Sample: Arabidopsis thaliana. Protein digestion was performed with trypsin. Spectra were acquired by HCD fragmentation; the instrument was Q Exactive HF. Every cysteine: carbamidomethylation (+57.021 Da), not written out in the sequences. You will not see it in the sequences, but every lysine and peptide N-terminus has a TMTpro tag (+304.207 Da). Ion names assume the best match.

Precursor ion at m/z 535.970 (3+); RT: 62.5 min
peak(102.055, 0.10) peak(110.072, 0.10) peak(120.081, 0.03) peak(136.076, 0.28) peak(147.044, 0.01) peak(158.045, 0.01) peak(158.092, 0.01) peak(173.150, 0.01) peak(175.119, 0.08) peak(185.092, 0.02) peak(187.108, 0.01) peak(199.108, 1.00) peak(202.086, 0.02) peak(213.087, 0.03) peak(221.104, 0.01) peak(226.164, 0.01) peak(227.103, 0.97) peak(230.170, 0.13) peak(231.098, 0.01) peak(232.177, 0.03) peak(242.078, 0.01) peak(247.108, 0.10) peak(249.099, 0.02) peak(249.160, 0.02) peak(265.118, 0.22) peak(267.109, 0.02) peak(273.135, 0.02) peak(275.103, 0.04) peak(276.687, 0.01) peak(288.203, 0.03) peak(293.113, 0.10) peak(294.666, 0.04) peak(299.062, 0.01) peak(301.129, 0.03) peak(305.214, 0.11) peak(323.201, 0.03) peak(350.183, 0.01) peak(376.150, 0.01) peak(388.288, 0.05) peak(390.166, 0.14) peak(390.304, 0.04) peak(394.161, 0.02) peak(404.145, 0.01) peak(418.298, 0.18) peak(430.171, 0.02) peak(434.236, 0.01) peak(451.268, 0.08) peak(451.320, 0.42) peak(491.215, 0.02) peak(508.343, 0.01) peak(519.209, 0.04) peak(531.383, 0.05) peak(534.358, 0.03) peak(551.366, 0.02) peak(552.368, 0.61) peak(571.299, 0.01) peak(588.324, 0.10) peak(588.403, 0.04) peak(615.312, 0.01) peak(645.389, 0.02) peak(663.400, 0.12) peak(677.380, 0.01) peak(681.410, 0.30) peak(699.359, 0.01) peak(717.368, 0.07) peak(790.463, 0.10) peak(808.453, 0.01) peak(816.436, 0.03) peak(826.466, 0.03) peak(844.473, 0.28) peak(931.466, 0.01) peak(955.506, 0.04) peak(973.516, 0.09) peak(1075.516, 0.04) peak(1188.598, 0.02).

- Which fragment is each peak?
  175.12 is y1 | 288.20 is y2 | 451.27 is y3 | 588.32 is y4 | 294.67 is y4++ | 717.37 is y5 | 816.44 is y6 | 931.47 is y7 | 1075.52 is y9 | 1188.60 is y10 | 418.30 is b1 | 531.38 is b2 | 588.40 is b3 | 790.46 is b5 | 158.09 is y1-NH3 | 434.24 is y3-NH3 | 571.30 is y4-NH3 | 699.36 is y5-H2O | 350.18 is y5-H2O++ | 390.30 is a1 | 102.06 is immonium E | 110.07 is immonium H | 136.08 is immonium Y | 305.21 is tag ion

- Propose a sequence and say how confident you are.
  LIGSDVEHYIR - confident, 99%

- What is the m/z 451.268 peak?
  The peak at m/z 451.268 comes from y3, that is, the last 3 residues (YIR), charge 1+.

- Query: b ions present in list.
  b1, b2, b3 and b5.

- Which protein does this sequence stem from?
  NAD(P)H-quinone oxidoreductase subunit M, chloroplastic (ndhM, Q2V2S7), residues 162 to 172; number of other genes with the same peptide: 1.